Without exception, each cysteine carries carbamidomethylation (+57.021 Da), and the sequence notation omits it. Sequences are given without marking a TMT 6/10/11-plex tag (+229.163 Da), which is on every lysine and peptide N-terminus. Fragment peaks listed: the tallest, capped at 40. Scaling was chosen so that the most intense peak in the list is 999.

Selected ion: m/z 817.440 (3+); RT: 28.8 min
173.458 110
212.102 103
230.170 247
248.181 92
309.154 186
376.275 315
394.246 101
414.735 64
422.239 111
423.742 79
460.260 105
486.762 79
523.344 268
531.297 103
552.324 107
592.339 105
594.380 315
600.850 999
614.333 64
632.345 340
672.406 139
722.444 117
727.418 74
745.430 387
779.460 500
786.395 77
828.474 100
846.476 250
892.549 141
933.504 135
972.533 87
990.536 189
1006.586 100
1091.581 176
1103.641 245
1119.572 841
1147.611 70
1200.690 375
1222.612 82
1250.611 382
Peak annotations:
212.102 → int. PN
230.170 → intact tag
309.154 → int. PPN
376.275 → y1
422.239 → int. PPNL
460.260 → b2
523.344 → y2
531.297 → b3
552.324 → y8^2+
592.339 → y9-NH3^2+
594.380 → y3
600.850 → y9^2+
614.333 → b4-H2O
632.345 → b4
722.444 → y4
727.418 → b5-H2O
745.430 → b5
779.460 → y5
846.476 → b6
892.549 → y6
933.504 → b7
990.536 → b8
1006.586 → y7
1091.581 → a9
1103.641 → y8
1119.572 → b9
1200.690 → y9
1222.612 → a10
1250.611 → b10
Sequence: TEATITSGEMPPNLGQAFK
Assignment confidence: firm
Other possibilities: none found
PTMs: only the fixed ones
Share of listed intensity explained: 88%
Neutral mass: 2449.298 Da

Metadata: Sample origin: Arabidopsis thaliana. Sample details: material: seedling. Digestion enzyme: trypsin. Fragment spectra were generated by HCD and measured on Q Exactive.